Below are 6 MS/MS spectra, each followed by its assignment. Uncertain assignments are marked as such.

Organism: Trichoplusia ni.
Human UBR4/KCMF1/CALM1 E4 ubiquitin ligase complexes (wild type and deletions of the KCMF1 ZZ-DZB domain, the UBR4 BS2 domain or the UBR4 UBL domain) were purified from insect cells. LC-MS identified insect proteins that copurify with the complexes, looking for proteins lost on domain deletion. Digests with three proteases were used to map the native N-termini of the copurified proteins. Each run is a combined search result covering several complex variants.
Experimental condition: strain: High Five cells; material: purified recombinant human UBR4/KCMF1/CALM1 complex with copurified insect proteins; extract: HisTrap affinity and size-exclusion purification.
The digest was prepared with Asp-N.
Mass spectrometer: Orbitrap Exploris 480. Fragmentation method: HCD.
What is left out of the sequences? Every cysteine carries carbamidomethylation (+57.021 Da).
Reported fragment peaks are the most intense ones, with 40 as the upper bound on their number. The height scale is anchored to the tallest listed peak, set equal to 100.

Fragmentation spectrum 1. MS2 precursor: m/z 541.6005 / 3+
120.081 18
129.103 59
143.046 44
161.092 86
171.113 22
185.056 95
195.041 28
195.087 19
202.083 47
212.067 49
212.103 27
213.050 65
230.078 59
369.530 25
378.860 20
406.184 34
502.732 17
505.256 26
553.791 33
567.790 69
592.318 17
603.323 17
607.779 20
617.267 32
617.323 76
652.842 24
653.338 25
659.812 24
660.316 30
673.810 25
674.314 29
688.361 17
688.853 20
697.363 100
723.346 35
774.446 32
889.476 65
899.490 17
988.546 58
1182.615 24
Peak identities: {"y2": 161.09, "y8": 774.45, "y9": 889.48, "y10": 988.55, "y12": 1182.62, "y14²⁺": 697.36, "b2": 230.08, "y14-H2O²⁺": 688.36, "y14-NH3²⁺": 688.85, "b2-H2O": 212.07, "b2-NH3": 213.05, "b12-NH3²⁺": 617.27, "b13-NH3²⁺": 673.81, "b14-NH3²⁺": 723.35, "a2": 202.08, "GI internal": 171.11, "GH internal": 195.09, "NP internal": 212.10, "PNGH internal": 406.18, "PNGHV internal": 505.26, "b13-NH3²⁺+i": 674.31}
Interpretation: DNPNGHVDTSRGIVAA - 0.90
Modified residues: none | Formula: C66H107N23O25 | Bonds covered: 6 of 15 | Taxon: Trichoplusia ni | Observed mass: 1621.780 Da | Residues the ladder does not order: D1-N2, P3-N4, G5-H6, T9-V14

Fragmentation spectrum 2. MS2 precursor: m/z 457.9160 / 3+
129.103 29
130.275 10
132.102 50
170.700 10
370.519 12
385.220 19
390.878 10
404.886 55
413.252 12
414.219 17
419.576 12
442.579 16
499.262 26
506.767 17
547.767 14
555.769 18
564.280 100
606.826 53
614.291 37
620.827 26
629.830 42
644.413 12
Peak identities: {"y1": 132.10, "y5": 644.41, "y10³⁺": 419.58, "b3": 385.22, "b4": 499.26, "b5": 614.29, "b9²⁺": 564.28, "b10²⁺": 620.83, "b9-NH3²⁺": 555.77}
Interpretation: DRLNDNDRKLL - 0.99
Modified residues: none | Formula: C56H98N20O20 | Bonds covered: 7 of 10 | Observed mass: 1370.726 Da | Residues the ladder does not order: R2-L3, D7-K9

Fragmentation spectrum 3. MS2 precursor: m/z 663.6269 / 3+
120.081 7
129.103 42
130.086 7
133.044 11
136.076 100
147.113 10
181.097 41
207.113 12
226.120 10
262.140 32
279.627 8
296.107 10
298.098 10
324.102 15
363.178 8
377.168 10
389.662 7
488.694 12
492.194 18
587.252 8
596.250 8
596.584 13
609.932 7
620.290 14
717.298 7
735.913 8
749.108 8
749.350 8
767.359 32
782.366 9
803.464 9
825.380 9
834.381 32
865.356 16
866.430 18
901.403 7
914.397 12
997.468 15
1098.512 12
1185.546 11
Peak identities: {"b6": 782.37, "b2-H2O": 226.12, "b3-H2O": 363.18, "immonium C(cam)": 133.04}
Interpretation: DKHQLCPAGCGHHCQLA - 0.60
Observed mass: 1987.859 Da

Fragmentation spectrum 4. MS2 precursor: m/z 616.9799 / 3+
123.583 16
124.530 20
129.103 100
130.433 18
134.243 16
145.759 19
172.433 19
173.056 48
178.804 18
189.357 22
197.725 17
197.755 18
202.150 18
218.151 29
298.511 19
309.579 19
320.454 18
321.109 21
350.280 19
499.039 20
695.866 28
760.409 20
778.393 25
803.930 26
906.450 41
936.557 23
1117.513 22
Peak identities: {"y2": 218.15, "y7": 778.39, "y8": 906.45, "y13²⁺": 695.87, "b2": 173.06, "y1-H2O": 129.10}
Interpretation: DGASKVGQSIQDKTSEAK - 0.90
Modified residues: none | Formula: C75H129N23O31 | Bonds covered: 5 of 17 | Taxon: Trichoplusia ni | Observed mass: 1847.918 Da | Residues the ladder does not order: D1-G2, A3-K5, V6-I10, D12-E16, A17-K18

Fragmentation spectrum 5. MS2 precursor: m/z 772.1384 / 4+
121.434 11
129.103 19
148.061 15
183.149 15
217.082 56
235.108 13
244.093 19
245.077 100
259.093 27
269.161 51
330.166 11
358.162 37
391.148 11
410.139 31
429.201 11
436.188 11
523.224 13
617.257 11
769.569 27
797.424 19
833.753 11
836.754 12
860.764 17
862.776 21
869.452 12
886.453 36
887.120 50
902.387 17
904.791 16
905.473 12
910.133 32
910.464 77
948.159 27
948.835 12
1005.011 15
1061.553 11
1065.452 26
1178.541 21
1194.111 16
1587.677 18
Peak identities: {"y2": 269.16, "y13²⁺": 797.42, "y17²⁺": 1005.01, "y18²⁺": 1061.55, "y20²⁺": 1194.11, "y22³⁺": 862.78, "y23³⁺": 886.45, "y24³⁺": 910.13, "b2": 245.08, "b3": 358.16, "b4": 429.20, "a2": 217.08, "a3": 330.17, "EN internal": 244.09, "EE internal": 259.09, "y24³⁺+i": 910.46}
Interpretation: DELAAAQQHLQASEQRVAQLEEENKHL - 0.90
Modified residues: none | Formula: C129H209N41O47 | Bonds covered: 9 of 26 | Taxon: Trichoplusia ni | Observed mass: 3084.524 Da | Residues the ladder does not order: D1-E2, A6-Q7, Q8-H9, Q11-E14, Q15-K25, H26-L27

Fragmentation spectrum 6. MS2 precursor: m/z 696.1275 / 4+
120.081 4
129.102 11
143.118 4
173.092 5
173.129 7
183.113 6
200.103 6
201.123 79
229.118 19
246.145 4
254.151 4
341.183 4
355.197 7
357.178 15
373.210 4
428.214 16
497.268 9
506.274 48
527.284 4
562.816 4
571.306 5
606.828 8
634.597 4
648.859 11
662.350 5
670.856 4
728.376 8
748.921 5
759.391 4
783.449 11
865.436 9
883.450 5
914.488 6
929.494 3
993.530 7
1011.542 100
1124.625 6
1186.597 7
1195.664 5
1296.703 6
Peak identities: {"y7": 783.45, "y8": 914.49, "y9": 1011.54, "y9²⁺": 506.27, "y10": 1124.63, "y10²⁺": 562.82, "y11": 1195.66, "y12": 1296.70, "y12²⁺": 648.86, "y14²⁺": 748.92, "b2": 229.12, "b3": 357.18, "b4": 428.21, "b5": 527.28, "b11": 1186.60, "y1-H2O": 129.10, "y9-H2O": 993.53, "y9-H2O²⁺": 497.27, "a2": 201.12, "TA internal": 173.09, "QA internal": 200.10, "TVTA internal": 373.21}
Interpretation: DIQAVESKLSDVTVTAIPMSGKNIHK - 0.90
Modified residues: none | Formula: C120H205N33O40S | Bonds covered: 12 of 25 | Taxon: Trichoplusia ni | Observed mass: 2780.481 Da | Residues the ladder does not order: D1-I2, E6-D11, T13-V14, S20-K26